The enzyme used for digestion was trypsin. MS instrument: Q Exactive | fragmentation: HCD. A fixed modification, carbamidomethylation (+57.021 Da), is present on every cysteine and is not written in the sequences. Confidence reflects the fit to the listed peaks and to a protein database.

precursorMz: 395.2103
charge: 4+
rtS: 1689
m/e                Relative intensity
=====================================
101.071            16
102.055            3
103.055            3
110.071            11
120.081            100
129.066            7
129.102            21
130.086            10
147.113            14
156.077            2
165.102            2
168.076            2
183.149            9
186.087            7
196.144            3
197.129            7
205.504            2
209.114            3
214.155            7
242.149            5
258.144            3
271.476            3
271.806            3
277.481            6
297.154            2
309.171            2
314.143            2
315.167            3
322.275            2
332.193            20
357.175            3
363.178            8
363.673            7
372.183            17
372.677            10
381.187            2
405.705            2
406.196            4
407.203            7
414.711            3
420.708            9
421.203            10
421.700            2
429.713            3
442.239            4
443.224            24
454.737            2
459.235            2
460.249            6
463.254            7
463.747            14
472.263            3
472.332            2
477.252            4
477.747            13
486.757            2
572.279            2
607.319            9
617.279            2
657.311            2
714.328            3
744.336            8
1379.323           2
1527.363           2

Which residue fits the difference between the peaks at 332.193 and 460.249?
Gap of 128.056 observed, consistent with residue mass 128.059 for glutamine (Q).

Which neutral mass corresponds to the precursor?
Subtract 1.00728 from the m/z and multiply the result by 4: 1576.812 Da.

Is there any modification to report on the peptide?
No.

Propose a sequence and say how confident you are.
QITGHHSPLFQGQK
Chance of being right: 99%

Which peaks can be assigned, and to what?
120.081 immonium F
443.224 y4-NH3
129.102 y1-H2O
332.193 y3
372.183 b7-H2O²⁺
101.071 a1
147.113 y1
477.747 b9-NH3²⁺
110.071 immonium H
372.677 b7-NH3²⁺
421.203 b8-NH3²⁺
130.086 y1-NH3
607.319 y5
420.708 b8-H2O²⁺
744.336 b7-NH3
214.155 a2
186.087 internal QG
460.249 y4
242.149 b2
477.252 b9-H2O²⁺
442.239 y4-H2O
258.144 y2-NH3
315.167 y3-NH3
429.713 b8²⁺
381.187 b7²⁺
657.311 b6-NH3
314.143 internal QGQ

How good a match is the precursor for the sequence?
The m/z should be 395.2100 in theory, so the error is +0.7 ppm.

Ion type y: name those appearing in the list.
y1, y3, y4 and y5.

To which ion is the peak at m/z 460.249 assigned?
m/z 460.249: y4, the last 4 residues (QGQK), charge 1+.